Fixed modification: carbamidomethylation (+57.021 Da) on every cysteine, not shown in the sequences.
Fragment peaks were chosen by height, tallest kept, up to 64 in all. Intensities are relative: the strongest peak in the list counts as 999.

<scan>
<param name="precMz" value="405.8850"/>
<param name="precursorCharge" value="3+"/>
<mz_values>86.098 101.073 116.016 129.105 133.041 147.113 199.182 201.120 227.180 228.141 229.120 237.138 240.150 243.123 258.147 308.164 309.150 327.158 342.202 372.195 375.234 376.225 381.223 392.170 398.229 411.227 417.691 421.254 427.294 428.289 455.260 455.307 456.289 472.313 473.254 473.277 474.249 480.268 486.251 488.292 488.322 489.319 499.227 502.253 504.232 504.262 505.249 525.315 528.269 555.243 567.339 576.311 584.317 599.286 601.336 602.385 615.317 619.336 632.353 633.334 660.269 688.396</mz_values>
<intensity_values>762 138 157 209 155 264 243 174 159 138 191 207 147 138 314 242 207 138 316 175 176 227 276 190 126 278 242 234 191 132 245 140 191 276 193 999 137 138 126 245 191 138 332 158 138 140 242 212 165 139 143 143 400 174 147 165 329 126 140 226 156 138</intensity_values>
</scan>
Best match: LIDLCQPTQK
ID confidence: 99%
Calculated monoisotopic mass: 1214.6329 Da
Matched intensity: 37%
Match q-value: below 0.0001
Protein match: Structural maintenance of chromosomes protein 1A (SMC1A, Q14683)
Position in protein: 519-528
Taxon: Homo sapiens
Ions assigned: {"y1": 147.113, "y3": 376.225, "y4": 473.277, "y4++": 237.138, "y5": 601.336, "b2": 227.180, "b3": 342.202, "b5": 615.317, "y1-H2O": 129.105, "y2-NH3": 258.147, "y4-H2O": 455.260, "y5-NH3": 584.317, "a2": 199.182, "imm L/I": 86.098, "imm Q": 101.073}

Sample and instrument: Organism of origin: Homo sapiens. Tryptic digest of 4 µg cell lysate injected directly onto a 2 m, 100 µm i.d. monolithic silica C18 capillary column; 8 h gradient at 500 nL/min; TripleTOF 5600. Recorded for this sample: strain: 201B7 induced pluripotent stem cell line (passage 32); material: cell lysate tryptic digest. Proteins were digested with trypsin. Tandem mass spectra were obtained on TripleTOF 5600.